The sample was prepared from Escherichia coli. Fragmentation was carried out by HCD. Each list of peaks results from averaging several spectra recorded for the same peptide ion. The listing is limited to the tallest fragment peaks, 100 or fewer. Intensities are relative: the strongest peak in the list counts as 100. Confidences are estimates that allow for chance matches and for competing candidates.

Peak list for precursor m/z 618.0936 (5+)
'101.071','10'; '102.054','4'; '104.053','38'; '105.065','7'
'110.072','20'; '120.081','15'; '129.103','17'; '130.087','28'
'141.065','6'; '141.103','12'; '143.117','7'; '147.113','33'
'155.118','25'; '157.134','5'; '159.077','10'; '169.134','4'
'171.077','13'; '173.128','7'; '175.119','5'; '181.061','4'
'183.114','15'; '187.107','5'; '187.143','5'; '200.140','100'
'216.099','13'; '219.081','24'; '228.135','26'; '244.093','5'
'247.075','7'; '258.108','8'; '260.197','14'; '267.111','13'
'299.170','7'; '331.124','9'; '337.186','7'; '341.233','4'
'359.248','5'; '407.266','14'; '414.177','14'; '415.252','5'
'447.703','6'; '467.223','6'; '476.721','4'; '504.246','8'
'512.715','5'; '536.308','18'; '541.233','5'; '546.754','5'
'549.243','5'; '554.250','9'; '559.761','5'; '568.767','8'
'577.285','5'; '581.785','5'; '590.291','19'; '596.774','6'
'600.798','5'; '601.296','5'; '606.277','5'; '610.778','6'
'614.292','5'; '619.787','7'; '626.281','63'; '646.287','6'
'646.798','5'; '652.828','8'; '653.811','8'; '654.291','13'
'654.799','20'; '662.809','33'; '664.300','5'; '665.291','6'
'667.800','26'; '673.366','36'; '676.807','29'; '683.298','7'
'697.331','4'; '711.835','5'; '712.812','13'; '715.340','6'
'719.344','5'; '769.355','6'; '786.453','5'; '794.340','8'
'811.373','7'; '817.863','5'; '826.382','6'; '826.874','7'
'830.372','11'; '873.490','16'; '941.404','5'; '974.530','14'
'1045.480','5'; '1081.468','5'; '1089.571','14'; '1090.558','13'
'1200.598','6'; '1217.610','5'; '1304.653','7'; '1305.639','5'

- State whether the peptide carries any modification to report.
  Yes, specifically a potassium ion in place of a proton on D12.

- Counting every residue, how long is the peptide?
  28 residues.

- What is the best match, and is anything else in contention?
  NIADAVNSVLTDTIADMSQDTSIHEFIK plus a potassium ion in place of a proton (+37.956 Da), site not determined
Confidence: secure

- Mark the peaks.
  101.071 is imm(Q), 102.054 is imm(E), 104.053 is imm(M), 110.072 is imm(H), 120.081 is imm(F), 129.103 is y1-H2O, 130.087 is y1-NH3, 147.113 is y1, 200.140 is a2, 228.135 is b2, 258.108 is int ADA, 260.197 is y2, 299.170 is b3, 331.124 is int SQD, 337.186 is y5 2+, 407.266 is y3, 414.177 is int HEF, 467.223 is b5-H2O, 536.308 is y4, 600.798 is y10-NH3 2+, 601.296 is y10-NH3 2+ iso1, 652.828 is y11 2+, 673.366 is y5, 786.453 is y6, 811.373 is y14 2+, 873.490 is y7, 974.530 is y8, 1089.571 is y9, 1090.558 is y9 iso1, 1200.598 is y10-NH3, 1217.610 is y10, 1304.653 is y11, 1305.639 is y11 iso1

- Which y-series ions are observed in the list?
  y1, y2, y3, y4, y5, y6, y7, y8, y9, y10, y11 and y14.

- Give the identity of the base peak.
  The signal at m/z 200.140 is annotated a2: the first 2 residues (NI), charge 1+, minus CO.